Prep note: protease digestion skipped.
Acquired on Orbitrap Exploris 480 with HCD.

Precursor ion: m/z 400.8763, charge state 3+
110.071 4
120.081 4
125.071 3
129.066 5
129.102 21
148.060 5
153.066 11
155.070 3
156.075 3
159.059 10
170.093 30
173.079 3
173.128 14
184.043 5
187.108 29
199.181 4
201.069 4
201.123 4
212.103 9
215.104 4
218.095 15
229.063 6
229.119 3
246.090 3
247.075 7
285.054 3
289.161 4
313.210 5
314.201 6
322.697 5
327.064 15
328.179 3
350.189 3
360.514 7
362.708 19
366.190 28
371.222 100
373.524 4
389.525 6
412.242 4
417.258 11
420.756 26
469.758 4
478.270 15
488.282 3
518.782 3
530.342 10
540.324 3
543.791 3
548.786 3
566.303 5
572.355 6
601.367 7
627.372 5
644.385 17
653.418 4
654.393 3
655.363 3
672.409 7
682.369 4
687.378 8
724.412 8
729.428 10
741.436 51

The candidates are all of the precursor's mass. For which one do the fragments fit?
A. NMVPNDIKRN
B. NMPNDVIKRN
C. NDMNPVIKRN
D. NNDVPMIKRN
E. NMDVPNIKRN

The answer is E. Matches (b and y ions) = 6 for A, 6 for B, 5 for C, 4 for D and 11 for E.

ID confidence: confident, 99%
Ion assignments: 289.161 = y2 +RN, 417.258 = y3 +K, 530.342 = y4 +I, 644.385 = y5 +N, 322.697 = y5++, 741.436 = y6 +P, 371.222 = y6++, 420.756 = y7++ +V, 478.270 = y8++ +D, 543.791 = y9++ +M, 246.090 = b2 +NM, 724.412 = y6-NH3, 362.708 = y6-NH3++, 412.242 = y7-NH3++, 469.758 = y8-NH3++, 229.063 = b2-NH3, 218.095 = a2, 187.108 = internal DV-CO, 212.103 = internal PN, 215.104 = internal DV, 247.075 = internal MD